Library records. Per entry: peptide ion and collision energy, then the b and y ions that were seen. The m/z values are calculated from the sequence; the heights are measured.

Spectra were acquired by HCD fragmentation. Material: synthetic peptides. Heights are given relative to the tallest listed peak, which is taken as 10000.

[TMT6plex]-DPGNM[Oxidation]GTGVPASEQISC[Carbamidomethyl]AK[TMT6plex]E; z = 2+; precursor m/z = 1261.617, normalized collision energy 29
1762.884(500) "y15"
1705.863(300) "y14"
1699.816(400) "b15"
1604.815(800) "y13"
1547.794(300) "y12"
1458.673(300) "b13"
1448.725(8501) "y11"
1280.635(1100) "y9"
1242.599(500) "b11"
1193.603(500) "y8"
1188.090(2200) "b19^2"
1089.522(4700) "y19^2"
1074.509(5601) "b9"
1064.561(1100) "y7"
975.440(800) "b8"
936.502(900) "y6"
918.419(400) "b7"
823.418(3101) "y5"
817.371(300) "b6"
760.350(700) "b5"
736.386(900) "y4"
613.314(1100) "b4"
576.355(900) "y3"
505.318(1300) "y2"
499.271(400) "b3"
345.197(10000) "b1"

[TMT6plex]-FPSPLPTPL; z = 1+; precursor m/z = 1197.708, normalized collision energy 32
969.561(2600) "b7"
868.513(300) "b6"
821.477(3301) "y8"
771.460(10000) "b5"
724.424(400) "y7"
658.376(400) "b4"
637.392(2100) "y6"
561.323(5698) "b3"
540.339(300) "y5"
474.291(1200) "b2"
427.255(3899) "y4"
377.239(9102) "b1"
330.202(300) "y3"
229.155(6401) "y2"

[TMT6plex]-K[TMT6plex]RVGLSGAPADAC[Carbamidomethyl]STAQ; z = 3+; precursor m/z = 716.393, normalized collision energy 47
1510.911(100) "b11"
1227.794(200) "b8"
1156.757(100) "b7"
791.477(400) "b12^2"
755.959(10000) "b11^2"
698.445(1300) "b10^2"
662.927(900) "b9^2"
614.401(5698) "b8^2"
587.428(400) "b1"
578.882(2900) "b7^2"
550.371(500) "b6^2"
506.855(300) "b5^2"
450.313(300) "b4^2"
372.268(300) "b2^2"
218.114(1700) "y2"
147.076(5000) "y1"

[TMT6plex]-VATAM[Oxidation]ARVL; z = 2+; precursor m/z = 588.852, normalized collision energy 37
848.466(2410) "y8"
790.433(602) "b6"
777.429(844) "y7"
719.396(2410) "b5"
676.381(482) "y6"
605.344(361) "y5"
572.361(8315) "b4"
523.305(723) "b8^2"
501.323(4097) "b3"
473.771(4578) "b7^2"
458.309(3494) "y4"
400.276(4458) "b2"
387.271(1085) "y3"
329.239(10000) "b1"
231.170(3132) "y2"
132.102(1085) "y1"

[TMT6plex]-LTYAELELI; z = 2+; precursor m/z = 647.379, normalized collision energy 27
1162.656(600) "b8"
1049.572(10000) "b7"
920.529(2700) "b6"
807.445(8198) "b5"
678.402(1200) "b4"
607.365(700) "b3"
374.229(200) "y3"
245.186(3501) "y2"
132.102(500) "y1"

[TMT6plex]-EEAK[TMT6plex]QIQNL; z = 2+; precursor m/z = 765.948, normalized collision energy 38
1285.752(300) "b7"
1172.684(700) "y8"
1157.693(600) "b6"
1044.609(1899) "b5"
1043.641(800) "y7"
916.550(1100) "b4"
700.401(4399) "b8^2"
643.379(8198) "b7^2"
579.350(6299) "b6^2"
559.292(1700) "b3"
522.808(10000) "b5^2"
488.255(3501) "b2"
458.779(2800) "b4^2"
374.203(400) "y3"
359.213(3101) "b1"
246.145(500) "y2"
132.102(300) "y1"

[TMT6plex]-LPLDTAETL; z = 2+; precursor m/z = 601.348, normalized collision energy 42
969.545(700) "b7"
840.503(1801) "b6"
769.466(3301) "b5"
668.418(9199) "b4"
553.391(3701) "b3"
440.307(900) "b2"
343.254(10000) "b1"
233.150(3201) "y2"
132.102(1899) "y1"

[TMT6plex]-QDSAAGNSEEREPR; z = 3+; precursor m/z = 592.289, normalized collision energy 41
1218.544(500) "b10"
1144.534(200) "y10"
1089.501(500) "b9"
1073.497(300) "y9"
960.458(400) "b8"
873.426(1200) "b7"
759.383(2000) "b6"
752.347(1300) "b12^2"
709.319(600) "y13^2"
702.362(1700) "b5"
687.826(2100) "b11^2"
651.805(2300) "y12^2"
631.325(3799) "b4"
608.289(400) "y11^2"
572.771(200) "y10^2"
560.288(2500) "b3"
557.315(300) "y4"
537.252(200) "y9^2"
473.256(2500) "b2"
451.720(200) "y7^2"
408.204(100) "y6^2"
401.214(700) "y3"
358.229(1000) "b1"
343.683(800) "y5^2"
279.161(700) "y4^2"
272.172(10000) "y2"
175.119(2800) "y1"

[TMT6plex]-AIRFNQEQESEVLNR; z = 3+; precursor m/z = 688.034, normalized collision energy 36
1660.849(100) "b12"
1561.781(500) "b11"
1492.703(500) "y12"
1345.634(600) "y11"
1231.591(500) "y10"
1216.664(200) "b8"
1103.533(1400) "y9"
1088.605(400) "b7"
974.490(2800) "y8"
959.562(100) "b6"
944.492(1899) "b14^2"
887.470(900) "b13^2"
881.448(600) "y14^2"
846.432(2500) "y7"
830.928(3401) "b12^2"
824.906(200) "y13^2"
781.394(10000) "b11^2"
717.389(4700) "y6"
716.873(2700) "b10^2"
673.357(3501) "b9^2"
630.357(1000) "y5"
608.835(1899) "b8^2"
570.393(200) "b3"
544.806(2500) "b7^2"
501.314(2800) "y4"
480.285(700) "b6^2"
416.256(900) "b5^2"
414.291(1200) "b2"
402.246(1500) "y3"
359.234(100) "b4^2"
301.207(1000) "b1"
289.162(900) "y2"
285.700(1000) "b3^2"
175.119(4399) "y1"

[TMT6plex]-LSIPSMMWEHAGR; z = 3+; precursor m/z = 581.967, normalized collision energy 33
1304.658(400) "b9"
1201.524(600) "y10"
1175.615(300) "b8"
1104.471(1000) "y9"
1017.439(1100) "y8"
989.536(3701) "b7"
886.399(4399) "y7"
858.496(5801) "b6"
755.358(10000) "y6"
727.455(7798) "b5"
721.362(600) "b10^2"
601.266(1899) "y10^2"
569.279(7900) "y5"
552.739(200) "y9^2"
543.370(9102) "b3"
509.223(1000) "y8^2"
443.703(2400) "y7^2"
440.236(7500) "y4"
378.183(2800) "y6^2"
343.254(800) "b1"
303.178(3101) "y3"
285.143(600) "y5^2"
232.140(1200) "y2"
220.622(2400) "y4^2"
175.119(1500) "y1"